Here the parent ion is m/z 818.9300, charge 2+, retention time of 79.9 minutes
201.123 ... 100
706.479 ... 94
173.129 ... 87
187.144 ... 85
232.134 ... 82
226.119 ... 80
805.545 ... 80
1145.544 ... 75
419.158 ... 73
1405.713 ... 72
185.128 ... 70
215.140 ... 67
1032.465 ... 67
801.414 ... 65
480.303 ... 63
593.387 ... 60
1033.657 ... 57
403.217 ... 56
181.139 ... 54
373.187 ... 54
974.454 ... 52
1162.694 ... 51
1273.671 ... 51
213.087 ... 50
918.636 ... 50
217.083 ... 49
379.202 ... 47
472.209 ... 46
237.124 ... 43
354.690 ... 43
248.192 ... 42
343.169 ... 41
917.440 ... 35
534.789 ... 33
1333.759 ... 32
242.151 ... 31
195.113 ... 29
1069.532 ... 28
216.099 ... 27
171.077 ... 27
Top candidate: TDSGNEDLVIIWLR[Label:13C(6)], probability 90%
PTMs: a heavy SILAC label on R14; Precursor mass error: -6.7 ppm; Matched intensity: 26%; Backbone bonds with an ion: 10 of 13; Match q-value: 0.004; Species: Homo sapiens; Neutral mass: 1635.845 Da; Order taken from the database: T1-D2, G4-N5, W12-L13
Explained peaks:
181.139,y_1
217.083,b_2
480.303,y_3
593.387,y_4
706.479,y_5
805.545,y_6
918.636,y_7
1033.657,y_8
1162.694,y_9
1333.759,y_11

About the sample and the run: The biological material was derived from Homo sapiens. Sample details: strain: HAP1; material: cells; dose: 5 µM; time: 4 hours; extract: diGly (ubiquitin remnant) peptide enrichment. Proteins were digested with trypsin. Peptides were fragmented with HCD and the spectra were recorded on Q Exactive Plus.